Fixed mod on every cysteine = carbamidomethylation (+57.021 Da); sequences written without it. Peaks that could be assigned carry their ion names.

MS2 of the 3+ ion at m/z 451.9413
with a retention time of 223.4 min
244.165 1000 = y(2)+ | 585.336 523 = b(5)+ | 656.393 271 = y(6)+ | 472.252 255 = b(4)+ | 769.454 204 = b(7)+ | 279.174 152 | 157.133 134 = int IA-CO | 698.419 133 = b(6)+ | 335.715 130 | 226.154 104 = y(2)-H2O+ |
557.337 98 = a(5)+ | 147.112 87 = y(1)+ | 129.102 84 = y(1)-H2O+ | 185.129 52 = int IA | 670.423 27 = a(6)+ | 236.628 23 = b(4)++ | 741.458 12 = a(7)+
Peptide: SLRDIIAILDPK - 0.99
Theoretical neutral mass: 1352.8028 Da
Precursor error: -0.5 ppm
Protein: H-NS family protein MvaT (PP_3765, Q88GF9)
Residues: 50-61
Measured neutral mass: 1352.802 Da

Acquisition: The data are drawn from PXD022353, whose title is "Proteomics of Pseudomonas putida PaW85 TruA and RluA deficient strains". Material from Pseudomonas putida KT2440 was analysed. Recorded for this sample: strain: PaW85 (KT2440 isogenic); material: whole cells; genotype: truA deletion; medium: M9 glucose + casamino acids; time: mid-log phase. Proteolysis: trypsin. Acquisition was done on LTQ Orbitrap XL.